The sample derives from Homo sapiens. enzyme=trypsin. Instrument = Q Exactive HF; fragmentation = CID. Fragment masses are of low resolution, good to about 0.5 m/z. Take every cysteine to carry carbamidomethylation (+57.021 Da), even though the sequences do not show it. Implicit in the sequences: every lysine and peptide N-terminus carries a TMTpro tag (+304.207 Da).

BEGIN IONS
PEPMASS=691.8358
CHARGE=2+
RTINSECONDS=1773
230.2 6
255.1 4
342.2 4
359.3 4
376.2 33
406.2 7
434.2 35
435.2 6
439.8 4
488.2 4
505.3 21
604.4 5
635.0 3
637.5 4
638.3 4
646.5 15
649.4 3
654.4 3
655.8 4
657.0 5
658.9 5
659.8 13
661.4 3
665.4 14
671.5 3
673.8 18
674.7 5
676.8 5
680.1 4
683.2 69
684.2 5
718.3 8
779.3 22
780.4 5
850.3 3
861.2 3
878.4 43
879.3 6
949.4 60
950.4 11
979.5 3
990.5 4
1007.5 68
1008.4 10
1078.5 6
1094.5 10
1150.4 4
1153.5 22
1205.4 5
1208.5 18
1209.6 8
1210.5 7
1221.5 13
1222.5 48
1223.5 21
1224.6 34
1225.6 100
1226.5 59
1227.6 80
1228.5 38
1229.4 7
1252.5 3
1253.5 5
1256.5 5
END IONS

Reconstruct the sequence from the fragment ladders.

The precursor has m/z 691.8358 and charge 2+, which gives a neutral mass of 1381.657 Da.

y ions in order from the C-terminus, measured from water plus a proton (19.018):
y? 376.2: +357.2 = a stretch of undetermined residues
y? 604.4: +228.2 = a gap that fits D + L/I, or E + V, or M + P, or N + N (order open)
y? 718.3: +113.9 = N
y? 878.4: +160.1 = C(+57.02)
y? 949.4: +71.0 = A
Difference between MH+ and the last y ion: 433.3 = E with the terminal +304.21

Starting from a proton (1.007), the b series reads from the N-terminus:
b1 434.2: +433.2 = E with the terminal +304.21
b2 505.3: +71.1 = A
b3 665.4: +160.1 = C(+57.02)
b4 779.3: +113.9 = N
b6 1007.5: +228.2 = a gap that fits D + L/I, or E + V, or M + P, or N + N (order open)
b7 1094.5: +87.0 = S
b8 1208.5: +114.0 = N
From the last b ion up to MH+ less water: 156.2 = R

That gives EACN[228.2 Da]SNR; these steps do not settle the rest.

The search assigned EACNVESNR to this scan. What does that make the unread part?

228.2: VE, 228.111 by calculation
Calculated mass 1381.658 Da; observed 1381.657 Da.

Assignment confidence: 99%
Marked peaks: 376.2 = y3, 604.4 = y5, 718.3 = y6, 878.4 = y7, 949.4 = y8, 434.2 = b1, 505.3 = b2, 665.4 = b3, 779.3 = b4, 1007.5 = b6, 1094.5 = b7, 1208.5 = b8, 488.2 = y4-NH3, 990.5 = b6-NH3, 406.2 = a1, 637.5 = a3, 979.5 = a6, 683.2 = precursor-H2O^2+, 435.2 = b1 isotope, 780.4 = b4 isotope, 879.3 = y7 isotope, 950.4 = y8 isotope, 1008.4 = b6 isotope, 1209.6 = b8 isotope